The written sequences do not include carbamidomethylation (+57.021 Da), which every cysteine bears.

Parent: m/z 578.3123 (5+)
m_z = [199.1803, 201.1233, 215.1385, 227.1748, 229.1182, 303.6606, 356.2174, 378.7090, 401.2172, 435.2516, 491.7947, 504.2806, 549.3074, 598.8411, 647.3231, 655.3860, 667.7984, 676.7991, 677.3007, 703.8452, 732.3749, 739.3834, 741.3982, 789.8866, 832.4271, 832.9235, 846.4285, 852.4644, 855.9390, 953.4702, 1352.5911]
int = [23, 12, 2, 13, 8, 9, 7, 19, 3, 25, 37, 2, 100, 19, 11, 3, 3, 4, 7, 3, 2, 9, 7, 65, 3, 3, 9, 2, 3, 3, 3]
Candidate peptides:
- LIEVDKDDLHDLGDIVDLIAQRPER (confidence 0.99)
Chemical formula: C125H207N35O43
Monoisotopic mass: 2886.5087 Da
Precursor error: +5.7 ppm
Backbone bonds with an ion: 12 of 24
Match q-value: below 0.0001
Precursor neutral mass: 2886.525 Da
Ion assignments:
549.31 y9 2+
789.89 b14 2+
491.79 y8 2+
435.25 y7 2+
199.18 a2
378.71 y6 2+
598.84 y10 2+
227.17 b2
201.12 int EV-CO
647.32 b11 2+
739.38 y6-NH3
846.43 b15 2+
229.12 int EV
741.40 y13 2+
356.22 b3
953.47 b17 2+
401.22 y3
655.39 y11 2+
852.46 y7-NH3
732.37 b13 2+

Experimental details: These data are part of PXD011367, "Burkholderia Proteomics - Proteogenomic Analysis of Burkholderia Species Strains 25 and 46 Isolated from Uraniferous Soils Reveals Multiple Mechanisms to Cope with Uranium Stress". Origin (species): Burkholderia sp. H5.7(2011). enzyme=trypsin. The peptides were measured on Q Exactive.